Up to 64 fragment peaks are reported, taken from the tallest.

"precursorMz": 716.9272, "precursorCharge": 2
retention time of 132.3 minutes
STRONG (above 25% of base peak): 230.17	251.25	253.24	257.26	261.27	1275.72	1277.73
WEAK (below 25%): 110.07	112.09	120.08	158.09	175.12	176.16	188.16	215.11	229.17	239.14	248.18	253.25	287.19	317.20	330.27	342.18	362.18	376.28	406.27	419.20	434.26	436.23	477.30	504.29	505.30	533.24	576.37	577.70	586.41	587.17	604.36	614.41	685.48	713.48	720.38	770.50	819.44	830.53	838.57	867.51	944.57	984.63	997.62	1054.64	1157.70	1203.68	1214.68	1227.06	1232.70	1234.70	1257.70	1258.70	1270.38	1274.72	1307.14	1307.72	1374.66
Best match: (+42.01)-TLK(+229.16)VGINGFGR (prob. 90%)
Chemical formula: C62[13C]4H110N17[15N]O17; Error: -0.2 ppm; Backbone bonds with an ion: 6 of 10
Fragment assignments: 230.17 tag ion; 770.50 b5; 614.41 b3; 819.44 y8; 720.38 y7; 175.12 y1; 120.08 F immonium; 713.48 b4; 997.62 b7; 1054.64 b8; 685.48 a4; 436.23 y4; 586.41 a3; 239.14 b2-H2O; 158.09 y1-NH3; 215.11 y2-NH3; 362.18 y3-NH3; 419.20 y4-NH3; 112.09 R-NH3 immonium; 533.24 y5-NH3
Apparently also in the isolation window: (+229.16)-GFAVIINNK(+229.16)/2 at m/z 717.45, with 376.28 y1; 434.26 b2; 505.30 b3; 604.36 b4; 830.53 b6; 944.57 b7

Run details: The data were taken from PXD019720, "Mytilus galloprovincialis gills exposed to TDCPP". The sample material stems from Mytilus galloprovincialis. Digest: trypsin. Tandem mass spectra were obtained on LTQ Orbitrap Elite.